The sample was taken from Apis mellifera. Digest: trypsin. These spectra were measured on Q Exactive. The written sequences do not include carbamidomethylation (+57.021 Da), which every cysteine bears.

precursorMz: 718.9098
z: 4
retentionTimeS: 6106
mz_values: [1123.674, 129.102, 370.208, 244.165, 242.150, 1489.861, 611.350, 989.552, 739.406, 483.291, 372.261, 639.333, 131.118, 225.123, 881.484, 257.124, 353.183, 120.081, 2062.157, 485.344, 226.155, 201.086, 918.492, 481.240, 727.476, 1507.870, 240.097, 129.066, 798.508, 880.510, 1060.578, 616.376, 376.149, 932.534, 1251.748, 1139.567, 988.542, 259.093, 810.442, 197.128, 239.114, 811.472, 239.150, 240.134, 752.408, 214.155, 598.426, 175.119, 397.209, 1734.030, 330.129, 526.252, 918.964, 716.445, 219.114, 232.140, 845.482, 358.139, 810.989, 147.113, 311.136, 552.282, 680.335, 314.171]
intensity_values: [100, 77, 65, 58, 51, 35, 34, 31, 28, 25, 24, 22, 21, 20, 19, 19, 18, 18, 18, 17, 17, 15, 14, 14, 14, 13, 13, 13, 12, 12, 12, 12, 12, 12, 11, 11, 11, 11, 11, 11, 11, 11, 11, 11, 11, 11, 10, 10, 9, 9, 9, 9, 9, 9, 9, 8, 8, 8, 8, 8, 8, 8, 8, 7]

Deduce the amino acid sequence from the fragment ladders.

In neutral form, the 4+ precursor at m/z 718.9098 has a mass of 2871.610 Da.

y ions: C-terminus first, starting mass water plus a proton (19.018):
y1 147.113: +128.095 = K
y2 244.165: +97.052 = P
y3 372.261: +128.096 = K
y4 485.344: +113.083 = L/I
y5 598.426: +113.082 = L/I
y6 727.476: +129.050 = E
y7 798.508: +71.032 = A
y? 1123.674: +325.166 = an unread stretch
y? 1507.870: +384.196 = an unread stretch
y? 1734.030: +226.160 = maybe L/I + L/I
What is left from the last y ion to MH+: 1138.59 = an unread stretch

b ladder from the N-terminus, baseline proton = 1.007:
b2 242.150: +241.143 = possibly L/I + Q (order not shown)
b3 370.208: +128.058 = Q
b4 483.291: +113.083 = L/I
b5 611.350: +128.059 = Q
b6 739.406: +128.056 = Q
b7 810.442: +71.036 = A
b8 881.484: +71.042 = A
b10 1139.567: +258.083 = maybe E + E

Combined: <241.143>QLQQAA<258.083><226.160><384.196><325.166>AELLKPK. These steps give only the mass of each gap. L is written for L/I.

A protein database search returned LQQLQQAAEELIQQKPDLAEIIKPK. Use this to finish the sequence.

The gap of 241.143 is LQ, calculated 241.143.
The gap of 258.083 is EE, calculated 258.085.
The gap of 226.160 is LI, calculated 226.168.
The gap of 384.196 is QQK, calculated 384.212.
The gap of 325.166 is PDL, calculated 325.164.
Calculated mass 2871.607 Da; observed 2871.610 Da.

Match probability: 99%
Assignments: 129.102 (y(1)-18); 147.113 (y(1)); 201.086 (int. AE); 214.155 (a(2)); 225.123 (b(2)-17); 226.155 (y(2)-18); 242.150 (b(2)); 244.165 (y(2)); 257.124 (int. QQ); 259.093 (int. EE); 314.171 (int. LAE); 330.129 (int. AEE); 353.183 (b(3)-17); 370.208 (b(3)); 372.261 (y(3)); 397.209 (int. PDLA); 483.291 (b(4)); 485.344 (y(4)); 526.252 (int. PDLAE); 598.426 (y(5)); 611.350 (b(5)); 639.333 (int. PDLAEI); 727.476 (y(6)); 739.406 (b(6)); 798.508 (y(7)); 810.442 (b(7)); 810.989 (y(14)^2); 881.484 (b(8)); 1123.674 (y(10)); 1139.567 (b(10)); 1251.748 (y(11)); 1489.861 (y(13)-18); 1507.870 (y(13)); 1734.030 (y(15))